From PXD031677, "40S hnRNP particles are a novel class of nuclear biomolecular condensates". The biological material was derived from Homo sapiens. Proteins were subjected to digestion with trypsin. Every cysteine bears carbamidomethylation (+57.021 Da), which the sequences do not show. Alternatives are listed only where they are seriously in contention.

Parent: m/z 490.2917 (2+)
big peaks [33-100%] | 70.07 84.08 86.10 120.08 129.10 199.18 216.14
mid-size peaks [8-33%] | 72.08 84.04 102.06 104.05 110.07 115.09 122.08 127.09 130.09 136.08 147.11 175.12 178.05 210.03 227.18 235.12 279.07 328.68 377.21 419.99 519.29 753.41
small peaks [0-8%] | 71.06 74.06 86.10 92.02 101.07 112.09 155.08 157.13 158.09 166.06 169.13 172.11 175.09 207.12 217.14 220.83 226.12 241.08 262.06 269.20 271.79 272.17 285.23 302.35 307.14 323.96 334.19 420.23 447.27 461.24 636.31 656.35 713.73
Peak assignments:
147.11: y1
307.14: y2
420.23: y3
519.29: y4
656.35: y5
328.68: y5^2
753.41: y6
377.21: y6^2
227.18: b2
129.10: y1-H2O
130.09: y1-NH3
199.18: a2
207.12: internal PH-CO
235.12: internal PH
334.19: internal PHV
447.27: internal LPHV
70.07: imm(P)
72.08: imm(V)
84.08: imm(K-NH3)
86.10: imm(L/I)
110.07: imm(H)
Proposed sequence: LLPHVLCK 0.99
Molecular formula: C45H78N12O10S; Source protein: Heterogeneous nuclear ribonucleoprotein U-like protein 2 (HNRNPUL2, Q1KMD3); Species: Homo sapiens; Stretches of unproven order: none